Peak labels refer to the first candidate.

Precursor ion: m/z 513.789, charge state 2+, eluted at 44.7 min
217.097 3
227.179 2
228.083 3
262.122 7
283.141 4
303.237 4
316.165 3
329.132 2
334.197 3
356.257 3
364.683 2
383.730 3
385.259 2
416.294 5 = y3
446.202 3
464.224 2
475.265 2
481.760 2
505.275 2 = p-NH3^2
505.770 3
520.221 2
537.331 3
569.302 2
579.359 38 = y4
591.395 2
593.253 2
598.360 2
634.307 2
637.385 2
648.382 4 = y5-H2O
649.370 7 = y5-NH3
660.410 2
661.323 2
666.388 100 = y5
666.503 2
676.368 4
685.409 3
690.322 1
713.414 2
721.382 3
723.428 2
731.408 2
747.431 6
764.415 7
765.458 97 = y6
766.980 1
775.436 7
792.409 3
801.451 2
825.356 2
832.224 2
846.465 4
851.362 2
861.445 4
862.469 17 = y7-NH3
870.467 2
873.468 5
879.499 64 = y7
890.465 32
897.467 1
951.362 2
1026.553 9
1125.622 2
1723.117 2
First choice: FNVSYLKR
Confidence in the match: very strong
Alternative assignments: none in contention
PTMs: none | Share of listed intensity explained: 64% | Backbone bonds with an ion: 5 of 7 | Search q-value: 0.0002 | From protein: Galectin-10 (CLC, Q05315) | Taxon: Homo sapiens | Observed mass: 1025.563 Da | Residues whose order the peaks leave open: L6-R8

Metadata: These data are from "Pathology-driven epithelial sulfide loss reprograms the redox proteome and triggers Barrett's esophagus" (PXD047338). The specimen is from Homo sapiens. Sample details: material: esophageal biopsy. Protein cleavage by trypsin. MS/MS acquired on timsTOF Pro 2.